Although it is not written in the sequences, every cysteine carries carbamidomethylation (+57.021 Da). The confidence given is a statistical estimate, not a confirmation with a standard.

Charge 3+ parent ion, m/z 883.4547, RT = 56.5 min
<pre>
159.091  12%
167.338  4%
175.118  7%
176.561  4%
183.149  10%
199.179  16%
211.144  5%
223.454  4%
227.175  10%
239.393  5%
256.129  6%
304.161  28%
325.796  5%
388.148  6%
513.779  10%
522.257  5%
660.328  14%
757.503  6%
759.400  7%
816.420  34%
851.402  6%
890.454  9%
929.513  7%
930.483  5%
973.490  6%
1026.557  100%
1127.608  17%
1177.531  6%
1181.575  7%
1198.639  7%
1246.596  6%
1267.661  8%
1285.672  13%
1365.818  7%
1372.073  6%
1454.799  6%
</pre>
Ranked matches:
- LLSGDQIYTWSVSATPIGVLQDER	very strong, 99%
Mods: none; Formula: C118H186N30O39; Explained intensity: 80%; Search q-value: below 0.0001; From protein: Large ribosomal subunit protein mL46 (MRPL17, P36528); Position in protein: 201-224; Taxon: Saccharomyces cerevisiae; Residues whose order the peaks leave open: S3-Y8, T9-V12, L20-D22
Peak annotations: 175.12: y1, 304.16: y2, 660.33: y5, 759.40: y6, 816.42: y7, 929.51: y8, 1026.56: y9, 513.78: y9++, 1127.61: y10, 1198.64: y11, 1285.67: y12, 227.18: b2, 890.45: b8, 1267.66: y12-H2O, 973.49: b9-H2O, 1246.60: b11-H2O, 199.18: a2, 183.15: int. PI-CO, 211.14: int. PI, 388.15: int. SGDQ, 159.09: immonium W

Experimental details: The sample originates from Saccharomyces cerevisiae. The sample was digested using trypsin.